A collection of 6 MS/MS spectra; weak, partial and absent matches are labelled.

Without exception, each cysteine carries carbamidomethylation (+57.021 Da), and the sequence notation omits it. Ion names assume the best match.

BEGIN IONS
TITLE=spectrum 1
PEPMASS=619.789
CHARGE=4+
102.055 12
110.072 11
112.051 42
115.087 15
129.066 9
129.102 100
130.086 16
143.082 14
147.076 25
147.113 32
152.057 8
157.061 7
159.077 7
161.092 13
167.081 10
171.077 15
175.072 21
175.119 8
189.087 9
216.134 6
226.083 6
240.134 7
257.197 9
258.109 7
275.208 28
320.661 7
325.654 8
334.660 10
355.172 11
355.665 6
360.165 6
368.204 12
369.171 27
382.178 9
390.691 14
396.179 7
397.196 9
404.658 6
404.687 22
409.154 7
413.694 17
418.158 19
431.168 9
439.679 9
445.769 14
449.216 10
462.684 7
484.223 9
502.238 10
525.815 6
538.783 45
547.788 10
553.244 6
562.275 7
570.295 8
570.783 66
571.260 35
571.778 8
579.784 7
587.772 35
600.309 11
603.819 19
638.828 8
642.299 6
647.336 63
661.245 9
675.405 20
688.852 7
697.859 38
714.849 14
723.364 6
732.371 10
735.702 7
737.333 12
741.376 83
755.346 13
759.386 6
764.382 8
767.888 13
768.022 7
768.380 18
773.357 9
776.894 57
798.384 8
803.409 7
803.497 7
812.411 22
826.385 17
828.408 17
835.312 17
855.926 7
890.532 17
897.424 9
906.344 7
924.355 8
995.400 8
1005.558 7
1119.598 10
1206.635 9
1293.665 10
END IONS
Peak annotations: 102.055 is imm E, 115.087 is AA-CO internal, 129.102 is y1-H2O, 130.086 is y1-NH3, 143.082 is AA internal, 147.076 is a2, 147.113 is y1, 157.061 is b2-H2O, 159.077 is SA internal, 161.092 is ST-CO internal, 171.077 is ST-H2O internal, 175.072 is b2, 189.087 is ST internal, 216.134 is SK internal, 257.197 is y2-H2O, 275.208 is y2, 334.660 is b7-H3PO4++, 413.694 is b9-H3PO4++, 418.158 is b8-H2O++, 445.769 is y8++, 449.216 is b10-H3PO4++, 462.684 is b9++, 484.223 is b5-H2O, 502.238 is b5, 571.260 is b6-H3PO4, 603.819 is y11++, 638.828 is y12-NH3++, 647.336 is y12++, 675.405 is y6, 688.852 is y13-H2O++, 697.859 is y13++, 732.371 is y14-H2O++, 741.376 is y14++, 755.346 is b8-H3PO4, 767.888 is y15-H2O++, 768.022 is y22+++, 768.380 is y15-NH3++, 776.894 is y15++, 803.409 is y16-H2O++, 803.497 is y7, 812.411 is y16++, 826.385 is b9-H3PO4, 835.312 is b8-H2O, 855.926 is y17++, 890.532 is y8, 897.424 is b10-H3PO4, 906.344 is b9-H2O, 924.355 is b9, 995.400 is b10, 1005.558 is y9, 1119.598 is y10, 1206.635 is y11, 1293.665 is y12
Proposed sequence: SSGRNS[+79.9663]PSAASTSSNDSKAETVKK (confidence 90%)
Calculated monoisotopic mass: 2475.1239 Da; Bonds covered: 16 of 23; Precursor neutral mass: 2475.127 Da; Residues the ladder does not order: G3-N5, S6-P7, A19-V22

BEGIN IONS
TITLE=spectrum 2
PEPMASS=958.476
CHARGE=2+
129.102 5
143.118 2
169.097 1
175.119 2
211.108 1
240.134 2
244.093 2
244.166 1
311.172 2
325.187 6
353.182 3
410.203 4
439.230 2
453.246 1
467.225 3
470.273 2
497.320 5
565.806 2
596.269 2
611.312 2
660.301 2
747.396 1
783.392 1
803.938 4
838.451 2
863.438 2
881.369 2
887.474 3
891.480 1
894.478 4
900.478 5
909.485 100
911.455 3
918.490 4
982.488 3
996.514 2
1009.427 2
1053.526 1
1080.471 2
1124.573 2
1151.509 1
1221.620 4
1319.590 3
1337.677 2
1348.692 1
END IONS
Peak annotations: nothing assigned
Proposed sequence: none found
Precursor neutral mass: 1914.937 Da

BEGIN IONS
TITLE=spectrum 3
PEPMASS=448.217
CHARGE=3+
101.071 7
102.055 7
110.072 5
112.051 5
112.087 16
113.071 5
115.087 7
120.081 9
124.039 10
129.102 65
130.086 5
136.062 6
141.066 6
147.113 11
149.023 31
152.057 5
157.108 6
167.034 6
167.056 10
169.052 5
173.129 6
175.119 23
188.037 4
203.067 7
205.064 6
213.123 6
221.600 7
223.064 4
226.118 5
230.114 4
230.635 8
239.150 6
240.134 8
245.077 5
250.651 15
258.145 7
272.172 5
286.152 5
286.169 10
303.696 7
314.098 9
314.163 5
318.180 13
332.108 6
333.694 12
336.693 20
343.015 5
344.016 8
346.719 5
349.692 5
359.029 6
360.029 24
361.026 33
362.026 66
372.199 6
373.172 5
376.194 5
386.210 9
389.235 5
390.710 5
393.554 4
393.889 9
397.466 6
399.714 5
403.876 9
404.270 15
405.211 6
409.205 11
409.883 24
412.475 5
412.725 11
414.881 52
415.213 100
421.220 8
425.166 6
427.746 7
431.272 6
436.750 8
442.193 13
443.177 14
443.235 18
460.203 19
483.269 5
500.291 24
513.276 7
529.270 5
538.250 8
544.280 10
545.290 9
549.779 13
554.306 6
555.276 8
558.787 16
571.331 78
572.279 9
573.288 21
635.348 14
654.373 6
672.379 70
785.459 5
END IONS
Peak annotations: 101.071 is imm Q, 102.055 is imm E, 112.087 is imm R-NH3, 129.102 is y1-H2O, 130.086 is y1-NH3, 147.113 is y1, 221.600 is b4-H2O++, 240.134 is b2-H2O, 250.651 is y4-H3PO4++, 258.145 is b2, 286.169 is y5-H3PO4++, 314.098 is EDS-H2O internal, 332.108 is EDS internal, 336.693 is y6-H3PO4++, 373.172 is b3, 431.272 is y3, 436.750 is y8-H3PO4++, 442.193 is b4-H2O, 443.177 is b4-NH3, 460.203 is b4, 500.291 is y4-H3PO4, 545.290 is a5, 549.779 is b10-H3PO4++, 555.276 is b5-H2O, 558.787 is y10-H3PO4++, 571.331 is y5-H3PO4, 573.288 is b5, 672.379 is y6-H3PO4, 785.459 is y7-H3PO4
Proposed sequence: KEDSLTAS[+79.9663]QRK (confidence 99%)
Calculated monoisotopic mass: 1341.6290 Da; Bonds covered: 6 of 10; Precursor neutral mass: 1341.629 Da; Residues the ladder does not order: K1-E2, T6-S8, Q9-R10

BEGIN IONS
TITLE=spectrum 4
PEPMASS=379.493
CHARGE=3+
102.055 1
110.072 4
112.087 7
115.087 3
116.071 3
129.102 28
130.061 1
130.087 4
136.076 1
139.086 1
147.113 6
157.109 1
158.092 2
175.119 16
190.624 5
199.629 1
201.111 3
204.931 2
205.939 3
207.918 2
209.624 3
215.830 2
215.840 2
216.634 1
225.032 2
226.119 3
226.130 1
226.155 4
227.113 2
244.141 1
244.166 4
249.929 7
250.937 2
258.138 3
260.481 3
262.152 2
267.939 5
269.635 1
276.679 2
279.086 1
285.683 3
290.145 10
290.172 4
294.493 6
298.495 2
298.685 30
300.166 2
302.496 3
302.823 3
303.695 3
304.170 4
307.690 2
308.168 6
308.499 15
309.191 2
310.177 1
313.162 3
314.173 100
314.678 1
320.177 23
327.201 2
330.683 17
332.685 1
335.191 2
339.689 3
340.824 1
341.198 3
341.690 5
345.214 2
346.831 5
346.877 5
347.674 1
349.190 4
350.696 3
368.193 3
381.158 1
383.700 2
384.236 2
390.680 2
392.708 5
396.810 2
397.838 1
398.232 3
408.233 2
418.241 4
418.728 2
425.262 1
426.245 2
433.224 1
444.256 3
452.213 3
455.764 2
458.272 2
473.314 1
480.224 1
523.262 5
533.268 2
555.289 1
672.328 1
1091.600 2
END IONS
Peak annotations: nothing assigned
Proposed sequence: unidentified
Precursor neutral mass: 1135.457 Da

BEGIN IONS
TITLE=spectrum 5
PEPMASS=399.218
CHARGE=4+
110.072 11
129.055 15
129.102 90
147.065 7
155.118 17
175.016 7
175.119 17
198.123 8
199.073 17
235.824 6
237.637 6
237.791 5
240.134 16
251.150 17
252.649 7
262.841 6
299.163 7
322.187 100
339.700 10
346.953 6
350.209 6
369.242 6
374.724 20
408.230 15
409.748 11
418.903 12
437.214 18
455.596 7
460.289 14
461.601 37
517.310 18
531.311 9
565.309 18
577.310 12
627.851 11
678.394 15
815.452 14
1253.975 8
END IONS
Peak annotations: 110.072 is imm H, 175.119 is y1, 251.150 is LH internal, 322.187 is y2, 339.700 is y5++, 374.724 is precursor-H3PO4++++, 408.230 is y6++, 409.748 is b7-H3PO4++, 437.214 is y3, 565.309 is y4, 678.394 is y5, 815.452 is y6
Proposed sequence: IKS[+79.9663]EKLHLKDFR (confidence 99%)
Calculated monoisotopic mass: 1592.8440 Da; Bonds covered: 6 of 11; Precursor neutral mass: 1592.843 Da; Residues the ladder does not order: I1-L6

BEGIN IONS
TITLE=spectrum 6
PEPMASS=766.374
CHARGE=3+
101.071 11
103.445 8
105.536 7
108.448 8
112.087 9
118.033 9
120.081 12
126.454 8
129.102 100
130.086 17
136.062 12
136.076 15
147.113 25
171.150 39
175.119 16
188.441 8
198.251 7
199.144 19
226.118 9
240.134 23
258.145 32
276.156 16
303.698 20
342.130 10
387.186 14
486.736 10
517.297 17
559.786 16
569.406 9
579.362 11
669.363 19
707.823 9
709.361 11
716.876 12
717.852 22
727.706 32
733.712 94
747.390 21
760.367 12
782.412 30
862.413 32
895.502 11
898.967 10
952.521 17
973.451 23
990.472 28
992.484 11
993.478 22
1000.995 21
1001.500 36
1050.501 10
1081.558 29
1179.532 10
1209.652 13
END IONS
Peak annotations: 101.071 is imm Q, 112.087 is imm R-NH3, 129.102 is y1-H2O, 130.086 is y1-NH3, 147.113 is y1, 171.150 is a2, 199.144 is b2, 258.145 is y2-H2O, 276.156 is y2, 387.186 is y3-NH3, 486.736 is y8-H2O++, 517.297 is y4, 559.786 is y9++, 669.363 is b12-H3PO4++, 709.361 is y12++, 733.712 is precursor-H3PO4+++, 747.390 is y6, 760.367 is precursor-H2O+++, 782.412 is b7-H3PO4, 862.413 is y7, 895.502 is b8-H3PO4, 952.521 is b9-H3PO4, 973.451 is y8-NH3, 990.472 is y8, 993.478 is b8, 1000.995 is y17-H3PO4++, 1001.500 is y17-H3PO4++ iso1, 1050.501 is b9, 1081.558 is b10-H3PO4, 1179.532 is b10, 1209.652 is b11-H3PO4
Proposed sequence: VVTQRS[+79.9663]EIGEKQDTELQEK (confidence 55%); alternatively VVT[+79.9663]QRSEIGEKQDTELQEK (confidence 45%)
These differ only in where the modification sits.
Precursor neutral mass: 2296.100 Da

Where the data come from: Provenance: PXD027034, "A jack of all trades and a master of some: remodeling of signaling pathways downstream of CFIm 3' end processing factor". Sample from Homo sapiens. Run on Q Exactive HF.